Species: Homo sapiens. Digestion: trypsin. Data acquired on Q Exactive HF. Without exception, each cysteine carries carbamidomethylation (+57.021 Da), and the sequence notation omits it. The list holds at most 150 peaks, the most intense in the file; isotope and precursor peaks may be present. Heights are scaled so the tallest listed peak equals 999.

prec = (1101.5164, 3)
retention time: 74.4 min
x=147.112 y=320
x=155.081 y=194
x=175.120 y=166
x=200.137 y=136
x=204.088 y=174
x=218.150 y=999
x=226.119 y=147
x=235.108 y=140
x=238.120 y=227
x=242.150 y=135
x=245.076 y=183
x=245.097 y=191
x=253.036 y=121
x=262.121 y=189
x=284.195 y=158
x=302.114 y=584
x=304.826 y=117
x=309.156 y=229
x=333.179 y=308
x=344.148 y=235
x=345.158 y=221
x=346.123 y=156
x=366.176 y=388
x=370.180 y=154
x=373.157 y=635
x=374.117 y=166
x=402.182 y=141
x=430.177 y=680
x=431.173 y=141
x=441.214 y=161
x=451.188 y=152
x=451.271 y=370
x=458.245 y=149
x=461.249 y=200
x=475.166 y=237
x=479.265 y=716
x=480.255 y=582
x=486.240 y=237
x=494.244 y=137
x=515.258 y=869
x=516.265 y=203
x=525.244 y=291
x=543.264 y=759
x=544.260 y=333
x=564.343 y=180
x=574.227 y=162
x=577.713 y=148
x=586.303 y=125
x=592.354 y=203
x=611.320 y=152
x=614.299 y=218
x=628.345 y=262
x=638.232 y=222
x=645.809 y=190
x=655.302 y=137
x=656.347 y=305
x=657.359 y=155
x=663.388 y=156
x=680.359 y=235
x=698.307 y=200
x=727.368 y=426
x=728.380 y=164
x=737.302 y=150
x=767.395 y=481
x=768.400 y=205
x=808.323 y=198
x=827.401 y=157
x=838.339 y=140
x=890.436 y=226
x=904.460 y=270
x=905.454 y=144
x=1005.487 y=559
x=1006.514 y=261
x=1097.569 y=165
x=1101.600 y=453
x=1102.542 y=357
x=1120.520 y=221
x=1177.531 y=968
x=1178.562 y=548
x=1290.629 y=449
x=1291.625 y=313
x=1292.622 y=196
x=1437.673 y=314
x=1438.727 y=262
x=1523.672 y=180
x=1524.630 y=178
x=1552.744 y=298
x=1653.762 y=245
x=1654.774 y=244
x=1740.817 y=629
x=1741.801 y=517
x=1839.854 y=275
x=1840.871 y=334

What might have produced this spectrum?
GPM[Oxidation]AGILAYTEDEVVSTDFLGDTHSSIFDAK, 0.99

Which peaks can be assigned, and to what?
218.150,y2
1177.531,y11
543.264,b6
430.177,b5
373.157,b4
1740.817,y16
302.114,b3
480.255,y4
1005.487,y9
767.395,y7
1290.629,y12
727.368,b8
366.176,b5-CH4SO
1840.871,y17 isotope
147.112,y1
1437.673,y13
1291.625,y12 isotope
333.179,y3
656.347,b7
1552.744,y14
525.244,b6-H2O
1839.854,y17
904.460,y8
628.345,a7
1653.762,y15
1654.774,y15 isotope
486.240,internal-PM[Oxidation]AGI
475.166,internal-TEDE
680.359,y6
309.156,b4-CH4SO
238.120,b3-CH4SO
890.436,b9
1120.520,b11
345.158,a4
768.400,y7 isotope
1292.622,y12 2nd isotope
155.081,b2
245.097,internal-PM[Oxidation]
645.809,y12^2
245.076,internal-ED
374.117,internal-EDE
284.195,internal-GIL
827.401,y15^2
346.123,internal-TED
402.182,a5
235.108,internal-AY
494.244,y9-H2O^2
200.137,y2-H2O
242.150,internal-AGI

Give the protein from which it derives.
Glyceraldehyde-3-phosphate dehydrogenase, testis-specific (GAPDHS, O14556), residues 340 to 370.

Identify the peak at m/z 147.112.
Assignment for m/z 147.112: y1, i.e. the last residue (K), charge 1+.